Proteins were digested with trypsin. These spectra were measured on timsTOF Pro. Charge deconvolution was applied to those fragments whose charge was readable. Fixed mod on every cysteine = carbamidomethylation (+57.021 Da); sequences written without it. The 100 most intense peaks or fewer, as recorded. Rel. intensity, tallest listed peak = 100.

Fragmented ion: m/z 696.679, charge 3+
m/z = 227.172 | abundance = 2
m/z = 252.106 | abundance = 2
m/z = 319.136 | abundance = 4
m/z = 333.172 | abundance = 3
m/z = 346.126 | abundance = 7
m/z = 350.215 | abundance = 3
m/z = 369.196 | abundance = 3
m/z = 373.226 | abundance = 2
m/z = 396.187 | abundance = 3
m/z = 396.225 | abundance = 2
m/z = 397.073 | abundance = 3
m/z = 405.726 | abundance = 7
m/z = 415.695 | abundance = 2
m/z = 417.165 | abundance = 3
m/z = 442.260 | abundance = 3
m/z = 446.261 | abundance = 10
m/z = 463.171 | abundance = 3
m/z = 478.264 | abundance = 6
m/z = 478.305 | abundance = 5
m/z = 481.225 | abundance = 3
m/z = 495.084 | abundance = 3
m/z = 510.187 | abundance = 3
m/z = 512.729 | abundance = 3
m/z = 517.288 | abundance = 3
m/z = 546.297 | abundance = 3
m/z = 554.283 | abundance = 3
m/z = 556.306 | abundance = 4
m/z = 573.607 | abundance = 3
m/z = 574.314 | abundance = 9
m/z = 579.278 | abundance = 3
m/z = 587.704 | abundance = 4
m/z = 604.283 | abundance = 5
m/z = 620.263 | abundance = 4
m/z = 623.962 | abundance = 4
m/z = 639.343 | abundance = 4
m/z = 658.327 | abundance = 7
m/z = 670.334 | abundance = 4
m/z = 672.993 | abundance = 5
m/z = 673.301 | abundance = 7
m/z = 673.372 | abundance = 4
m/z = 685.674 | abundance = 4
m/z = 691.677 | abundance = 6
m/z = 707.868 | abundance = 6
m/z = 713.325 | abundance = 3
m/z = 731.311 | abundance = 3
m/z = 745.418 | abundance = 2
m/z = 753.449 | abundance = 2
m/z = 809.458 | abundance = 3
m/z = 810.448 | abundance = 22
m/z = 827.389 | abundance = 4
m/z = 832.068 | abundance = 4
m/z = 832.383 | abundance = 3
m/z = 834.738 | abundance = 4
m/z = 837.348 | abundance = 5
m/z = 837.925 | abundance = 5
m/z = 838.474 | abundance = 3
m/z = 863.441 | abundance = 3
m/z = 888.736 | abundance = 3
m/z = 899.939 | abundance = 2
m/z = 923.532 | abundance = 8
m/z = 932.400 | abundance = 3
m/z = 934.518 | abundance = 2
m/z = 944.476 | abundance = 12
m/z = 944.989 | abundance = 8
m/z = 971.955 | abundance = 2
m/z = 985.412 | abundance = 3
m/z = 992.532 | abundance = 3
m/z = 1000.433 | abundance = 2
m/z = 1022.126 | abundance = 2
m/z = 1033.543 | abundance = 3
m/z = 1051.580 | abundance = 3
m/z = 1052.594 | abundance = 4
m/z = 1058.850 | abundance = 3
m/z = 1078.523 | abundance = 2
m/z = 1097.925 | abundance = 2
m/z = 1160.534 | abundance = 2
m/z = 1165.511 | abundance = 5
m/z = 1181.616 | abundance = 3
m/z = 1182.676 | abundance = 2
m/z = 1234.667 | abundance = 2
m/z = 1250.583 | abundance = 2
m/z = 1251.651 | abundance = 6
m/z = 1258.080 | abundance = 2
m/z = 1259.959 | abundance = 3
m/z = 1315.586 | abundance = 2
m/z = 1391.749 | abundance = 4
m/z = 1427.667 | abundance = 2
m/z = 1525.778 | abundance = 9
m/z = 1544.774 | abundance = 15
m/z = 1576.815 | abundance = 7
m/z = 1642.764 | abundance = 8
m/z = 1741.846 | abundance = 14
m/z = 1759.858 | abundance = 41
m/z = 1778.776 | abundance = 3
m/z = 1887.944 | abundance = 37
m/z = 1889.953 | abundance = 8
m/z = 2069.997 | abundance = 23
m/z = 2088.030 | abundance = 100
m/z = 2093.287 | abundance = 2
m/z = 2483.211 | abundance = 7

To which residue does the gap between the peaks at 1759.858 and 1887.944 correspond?
With a residue mass of 128.095, lysine (K) matches the gap of 128.086.

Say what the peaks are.
333.17: y3; 446.26: y4; 574.31: y5; 810.45: y7; 405.73: y7++; 923.53: y8; 1051.58: y9; 1251.65: y11; 707.87: y12++; 1759.86: y15; 1887.94: y16; 944.48: y16++; 837.35: b7; 1165.51: b10; 1642.76: b14; 556.31: y5-H2O; 517.29: y9-H2O++; 1525.78: y13-H2O; 1741.85: y15-H2O; 2088.03: p; 346.13: int(SEE)

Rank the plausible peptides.
AEKSEEYAEQLHVQLADK - 99%

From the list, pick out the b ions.
b7, b10 and b14.